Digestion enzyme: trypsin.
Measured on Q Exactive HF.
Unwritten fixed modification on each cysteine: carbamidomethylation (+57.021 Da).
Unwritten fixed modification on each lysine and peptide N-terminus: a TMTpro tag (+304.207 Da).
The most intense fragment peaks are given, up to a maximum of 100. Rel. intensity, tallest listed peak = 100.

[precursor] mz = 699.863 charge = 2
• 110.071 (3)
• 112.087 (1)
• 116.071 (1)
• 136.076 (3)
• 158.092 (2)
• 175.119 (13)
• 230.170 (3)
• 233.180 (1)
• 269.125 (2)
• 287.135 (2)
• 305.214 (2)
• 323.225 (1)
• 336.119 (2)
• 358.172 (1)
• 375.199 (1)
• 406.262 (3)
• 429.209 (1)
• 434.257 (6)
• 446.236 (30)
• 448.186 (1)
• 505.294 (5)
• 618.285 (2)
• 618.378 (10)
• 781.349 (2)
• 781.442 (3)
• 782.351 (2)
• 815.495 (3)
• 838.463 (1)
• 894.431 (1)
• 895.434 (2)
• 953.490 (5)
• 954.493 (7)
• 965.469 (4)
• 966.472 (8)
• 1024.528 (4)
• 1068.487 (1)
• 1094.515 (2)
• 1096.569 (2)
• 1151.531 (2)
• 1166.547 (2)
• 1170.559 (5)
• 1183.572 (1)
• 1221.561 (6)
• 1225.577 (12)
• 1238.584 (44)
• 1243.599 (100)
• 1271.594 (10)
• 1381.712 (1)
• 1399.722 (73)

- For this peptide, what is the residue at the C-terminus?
  R = arginine.

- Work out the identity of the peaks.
    175.119 y1
  375.199 y3
  446.236 y4
  618.285 y6
  781.349 y7
  894.431 y8
  965.469 y9
  434.257 b1
  505.294 b2
  618.378 b3
  781.442 b4
  838.463 b5
  953.490 b6
  1024.528 b7
  158.092 y1-17
  287.135 y2-17
  358.172 y3-17
  429.209 y4-17
  406.262 a1
  336.119 int YGD
  112.087 imm(R-17)
  136.076 imm(Y)
  305.214 cleaved tag

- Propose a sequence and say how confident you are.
  EALYGDAAER (confidence 0.99)

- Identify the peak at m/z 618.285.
  m/z 618.285: y6, the last 6 residues (GDAAER), charge 1+.

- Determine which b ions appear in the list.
  b1, b2, b3, b4, b5, b6 and b7.

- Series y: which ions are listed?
  y1, y3, y4, y6, y7, y8 and y9.

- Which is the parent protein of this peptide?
  Voltage-dependent P/Q-type calcium channel subunit alpha-1A (Cacna1a, P54282), residues 794 to 803.